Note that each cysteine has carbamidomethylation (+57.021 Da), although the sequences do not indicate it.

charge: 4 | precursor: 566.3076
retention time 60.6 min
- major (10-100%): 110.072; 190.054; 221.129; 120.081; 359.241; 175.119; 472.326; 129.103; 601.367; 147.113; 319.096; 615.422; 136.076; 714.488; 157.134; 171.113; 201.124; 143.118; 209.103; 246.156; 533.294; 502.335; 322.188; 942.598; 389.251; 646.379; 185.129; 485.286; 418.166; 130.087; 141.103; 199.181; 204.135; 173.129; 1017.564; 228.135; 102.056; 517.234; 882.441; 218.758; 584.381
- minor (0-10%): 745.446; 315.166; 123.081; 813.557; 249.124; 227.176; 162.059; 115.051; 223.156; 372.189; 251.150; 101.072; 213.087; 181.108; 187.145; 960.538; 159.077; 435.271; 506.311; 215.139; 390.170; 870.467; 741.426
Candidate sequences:
#1 LAHALLHTQTK[+114.0429]EGM[+15.9949]ELLAR - probable
Monoisotopic mass: 2261.1950 Da
Precursor error: +2.8 ppm
Bond coverage: 8 of 18
Source protein: Rab3 GTPase-activating protein non-catalytic subunit (RAB3GAP2, Q9H2M9)
Protein's organism: Homo sapiens
Measured neutral mass: 2261.201 Da
Order not fixed by the main ion series: L1-A2, A4-L5, L6-M14
Assigned peaks: y1 = 175.119 | y2 = 246.156 | y3 = 359.241 | y4 = 472.326 | y5 = 601.367 | b2 = 185.129 | b3 = 322.188 | b5 = 506.311 | y7-CH4SO = 741.426 | y8-CH4SO = 870.467 | a2 = 157.134 | M[+15.9949]EL internal = 390.170 | HALL internal = 435.271 | Q immonium = 101.072 | E immonium = 102.056 | H immonium = 110.072

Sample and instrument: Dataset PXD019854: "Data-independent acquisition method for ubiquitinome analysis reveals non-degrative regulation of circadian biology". Sample organism: Homo sapiens. Sample details: strain: U2OS; material: cells; treatment: MG132 (proteasome inhibitor); dose: 10 µM; time: 4 h; medium: DMEM with 10% fetal bovine serum; extract: diGly (K-ε-GG) antibody enrichment; fraction: pool P1. The protease here was trypsin. Instrument: Q Exactive, HCD.